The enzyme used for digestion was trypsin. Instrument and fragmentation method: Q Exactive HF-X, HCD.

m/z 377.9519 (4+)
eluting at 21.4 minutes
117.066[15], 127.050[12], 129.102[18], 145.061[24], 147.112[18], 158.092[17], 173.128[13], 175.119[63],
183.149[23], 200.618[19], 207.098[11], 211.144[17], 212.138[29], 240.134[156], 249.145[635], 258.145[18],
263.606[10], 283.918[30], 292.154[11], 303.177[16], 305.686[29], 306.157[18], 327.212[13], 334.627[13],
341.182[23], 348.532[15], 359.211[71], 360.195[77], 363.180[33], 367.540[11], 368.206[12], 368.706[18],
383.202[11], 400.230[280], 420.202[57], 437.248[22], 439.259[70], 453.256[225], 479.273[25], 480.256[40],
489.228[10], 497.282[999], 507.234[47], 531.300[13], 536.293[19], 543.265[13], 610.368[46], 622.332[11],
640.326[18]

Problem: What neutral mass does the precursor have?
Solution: (m/z − 1.00728) × 4 = 1507.778 Da.

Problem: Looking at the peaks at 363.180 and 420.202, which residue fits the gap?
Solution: gap=57.022; residue=glycine (G); residue mass=57.021

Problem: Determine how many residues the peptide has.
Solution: It has 16 residues.

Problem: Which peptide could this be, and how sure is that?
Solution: LRGPGGPRGGPSGGMR [99%]

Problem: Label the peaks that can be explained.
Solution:
453.256  b10++
175.119  y1
420.202  y4
507.234  y5
363.180  y3
536.293  b12-H2O++
306.157  y2
158.092  y1-NH3
543.265  y12++
327.212  b3
489.228  y5-H2O
Probably co-isolated: GSLPPQR, 2+, precursor 377.71. Ions: b2 145.061, b3 258.145, y2 303.177, y3 400.230, y4 497.282, y5 610.368